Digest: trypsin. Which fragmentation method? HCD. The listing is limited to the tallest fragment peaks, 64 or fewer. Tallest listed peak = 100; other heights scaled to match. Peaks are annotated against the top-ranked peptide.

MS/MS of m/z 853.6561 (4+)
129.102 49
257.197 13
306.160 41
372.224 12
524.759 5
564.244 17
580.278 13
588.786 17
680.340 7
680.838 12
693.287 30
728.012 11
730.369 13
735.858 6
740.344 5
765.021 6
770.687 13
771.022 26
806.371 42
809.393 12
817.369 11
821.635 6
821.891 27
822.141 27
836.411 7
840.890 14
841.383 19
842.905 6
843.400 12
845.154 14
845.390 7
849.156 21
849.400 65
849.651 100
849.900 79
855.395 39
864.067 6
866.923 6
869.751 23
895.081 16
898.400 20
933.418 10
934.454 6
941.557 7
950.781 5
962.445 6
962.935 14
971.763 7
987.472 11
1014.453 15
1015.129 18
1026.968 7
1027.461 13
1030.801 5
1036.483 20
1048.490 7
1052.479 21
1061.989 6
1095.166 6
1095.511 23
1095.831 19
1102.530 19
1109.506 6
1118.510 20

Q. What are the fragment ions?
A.
* 129.102 = b2++
* 257.197 = b2+
* 306.160 = y2+
* 372.224 = b3+
* 524.759 = y8++
* 564.244 = y4+
* 580.278 = y9-NH3++
* 588.786 = y9++
* 680.340 = b11++
* 693.287 = y5+
* 730.369 = b6+
* 735.858 = b12-H2O++
* 770.687 = y19+++
* 771.022 = y19+++ iso1
* 806.371 = y6+
* 821.635 = y27++++
* 840.890 = y14++
* 849.156 = p-H2O++++
* 849.400 = p-NH3++++
* 849.651 = p-NH3++++ iso1
* 849.900 = p-NH3++++ iso2
* 898.400 = y15++
* 934.454 = y7+
* 962.445 = y16++
* 987.472 = b17++
* 1026.968 = y17++
* 1027.461 = y17++ iso1
* 1052.479 = y26+++
* 1095.166 = y27+++
* 1102.530 = b9+
* 1109.506 = b19-H2O++
* 1118.510 = b19++

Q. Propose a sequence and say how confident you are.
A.
1. KKDKDDKEDEKEKDAGNFDQNKLEEEMR - 0.99